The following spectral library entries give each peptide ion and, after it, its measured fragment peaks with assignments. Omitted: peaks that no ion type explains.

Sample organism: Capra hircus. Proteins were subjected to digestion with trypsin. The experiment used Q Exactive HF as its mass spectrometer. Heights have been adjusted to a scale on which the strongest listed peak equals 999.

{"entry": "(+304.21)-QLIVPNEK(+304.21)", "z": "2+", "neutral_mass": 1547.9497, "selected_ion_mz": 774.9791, "masses": [305.2086,405.2703,433.2673,451.3130,518.3569,546.3517,580.3532,631.4395,659.4341,694.3998,730.5073,758.5110,791.4510,890.5233], "heights": [210,134,999,319,166,784,77,175,708,42,46,311,677,133], "assignment": ["intact tag","a1+","b1+","y1+","a2+","b2+","y2+","a3+","b3+","y3+","a4+","b4+","y4+","y5+"]}
Conf.: 99%